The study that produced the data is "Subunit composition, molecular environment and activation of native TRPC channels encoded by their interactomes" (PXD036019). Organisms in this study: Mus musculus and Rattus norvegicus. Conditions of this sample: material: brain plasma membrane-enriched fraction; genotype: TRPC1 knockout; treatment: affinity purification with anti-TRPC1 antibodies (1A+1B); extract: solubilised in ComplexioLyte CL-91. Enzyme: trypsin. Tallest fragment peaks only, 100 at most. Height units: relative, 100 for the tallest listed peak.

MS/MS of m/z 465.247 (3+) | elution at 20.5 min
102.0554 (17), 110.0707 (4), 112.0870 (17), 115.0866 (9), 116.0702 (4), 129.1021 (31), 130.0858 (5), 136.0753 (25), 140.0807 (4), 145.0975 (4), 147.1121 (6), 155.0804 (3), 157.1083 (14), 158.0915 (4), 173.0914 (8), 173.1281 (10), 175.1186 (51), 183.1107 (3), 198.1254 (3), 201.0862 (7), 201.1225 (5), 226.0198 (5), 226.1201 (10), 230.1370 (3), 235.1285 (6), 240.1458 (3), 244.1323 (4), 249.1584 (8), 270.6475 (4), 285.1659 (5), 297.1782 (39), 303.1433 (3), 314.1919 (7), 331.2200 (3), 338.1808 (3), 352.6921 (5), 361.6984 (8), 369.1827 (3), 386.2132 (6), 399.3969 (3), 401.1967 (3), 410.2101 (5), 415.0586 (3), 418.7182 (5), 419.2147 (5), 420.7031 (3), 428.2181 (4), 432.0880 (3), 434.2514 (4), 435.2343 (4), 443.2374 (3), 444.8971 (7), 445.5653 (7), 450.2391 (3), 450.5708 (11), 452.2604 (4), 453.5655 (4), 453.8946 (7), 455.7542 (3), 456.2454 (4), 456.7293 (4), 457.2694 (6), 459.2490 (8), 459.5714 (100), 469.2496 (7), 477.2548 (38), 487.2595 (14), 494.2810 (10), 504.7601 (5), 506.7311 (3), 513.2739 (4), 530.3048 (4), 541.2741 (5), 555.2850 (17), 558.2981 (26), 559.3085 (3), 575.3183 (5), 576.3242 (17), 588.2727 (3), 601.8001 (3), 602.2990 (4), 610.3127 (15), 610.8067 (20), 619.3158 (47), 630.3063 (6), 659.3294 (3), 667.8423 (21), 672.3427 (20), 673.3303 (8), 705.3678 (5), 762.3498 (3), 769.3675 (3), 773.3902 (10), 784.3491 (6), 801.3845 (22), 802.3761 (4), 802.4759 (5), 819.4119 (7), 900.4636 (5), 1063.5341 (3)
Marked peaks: 175.1186 (y1 +R) | 331.2200 (y2 +R) | 494.2810 (y3 +Y) | 297.1782 (y4²⁺ +V) | 361.6984 (y5²⁺ +E) | 418.7182 (y6²⁺ +N) | 504.7601 (y8²⁺ +TA) | 555.2850 (y9²⁺ +T) | 619.3158 (y10²⁺ +Q) | 285.1659 (b2 +RQ) | 386.2132 (b3 +T) | 487.2595 (b4 +T) | 244.1323 (b4²⁺) | 558.2981 (b5 +A) | 672.3427 (b6 +N) | 801.3845 (b7 +E) | 401.1967 (b7²⁺) | 900.4636 (b8 +V) | 1063.5341 (b9 +Y) | 610.3127 (b10²⁺ +R) | 157.1083 (y1-H2O) | 158.0915 (y1-NH3) | 314.1919 (y2-NH3) | 477.2548 (y3-NH3) | 576.3242 (y4-NH3) | 705.3678 (y5-NH3) | 352.6921 (y5-H2O²⁺) | 819.4119 (y6-NH3) | 410.2101 (y6-NH3²⁺) | 610.8067 (y10-NH3²⁺) | 369.1827 (b3-NH3) | 469.2496 (b4-H2O) | 235.1285 (b4-H2O²⁺) | 541.2741 (b5-NH3) | 270.6475 (b5-H2O²⁺) | 784.3491 (b7-NH3) | 601.8001 (b10-NH3²⁺) | 530.3048 (a5) | 773.3902 (a7) | 459.2490 (p-H2O³⁺) | 459.5714 (p-NH3³⁺) | 145.0975 (internal TA-CO) | 155.0804 (internal TA-H2O) | 173.0914 (internal TA) | 102.0554 (Imm-E) | 112.0870 (Imm-R-NH3) | 136.0753 (Imm-Y) | 419.2147 (y6²⁺ M+1) | 559.3085 (b5 M+1) | 602.2990 (b10-NH3²⁺ M+1) | 802.3761 (b7 M+1)
Interpretation: RQTTANEVYRR
ID confidence: very strong
Competing matches: none in contention
PTMs: none
Bond coverage: 10 of 10
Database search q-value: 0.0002
Order not fixed by the main ion series: none